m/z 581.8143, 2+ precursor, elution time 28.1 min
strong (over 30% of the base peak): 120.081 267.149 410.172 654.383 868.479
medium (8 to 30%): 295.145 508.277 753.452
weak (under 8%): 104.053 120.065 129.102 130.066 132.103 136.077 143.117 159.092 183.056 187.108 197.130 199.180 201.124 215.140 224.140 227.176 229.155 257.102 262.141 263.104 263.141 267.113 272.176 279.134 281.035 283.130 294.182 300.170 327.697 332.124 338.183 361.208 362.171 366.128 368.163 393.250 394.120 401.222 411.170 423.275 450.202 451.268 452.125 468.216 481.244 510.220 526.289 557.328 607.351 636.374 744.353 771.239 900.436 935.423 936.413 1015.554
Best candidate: FFDVPPVVDK
Chance of being right: 99%
Formula: C57H83N11O15
Calculated mass: 1161.6070 Da
Precursor mass error: +6.0 ppm
Share of listed intensity explained: 74%
Bonds covered: 7 of 9
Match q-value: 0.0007
Protein: Copper amine oxidase N-terminal domain-containing protein (SAMN02745219_02176, A0A1M6I0Y8)
Position in protein: 414-423
Peptide ends: one end was not made by the enzyme
Annotated peaks:
- 120.08: Imm-F
- 129.10: y1-H2O
- 197.13: VP internal
- 262.14: y2
- 263.10: FD internal
- 267.15: a2
- 294.18: VPP internal
- 295.15: b2
- 327.70: y6++
- 361.21: y3
- 362.17: FDV internal
- 393.25: VPPV internal
- 410.17: b3
- 508.28: y9++
- 557.33: y5
- 636.37: y6-H2O
- 654.38: y6
- 753.45: y7
- 868.48: y8
- 1015.55: y9

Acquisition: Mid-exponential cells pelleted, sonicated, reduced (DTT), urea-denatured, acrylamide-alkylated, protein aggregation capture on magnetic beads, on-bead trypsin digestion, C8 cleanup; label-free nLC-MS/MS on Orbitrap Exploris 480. Conditions of this sample: organism: Desulfofundulus kuznetsovii; strain: TPOSR; material: cells; genotype: wild type; treatment: electron donor: butanol; dose: 5 mM; medium: sulfate basal medium with cobalt and vitamin B12; time: mid-exponential phase; setting: 55 °C. Digestion enzyme: trypsin. Fragmentation: HCD; instrument: Orbitrap Exploris 480.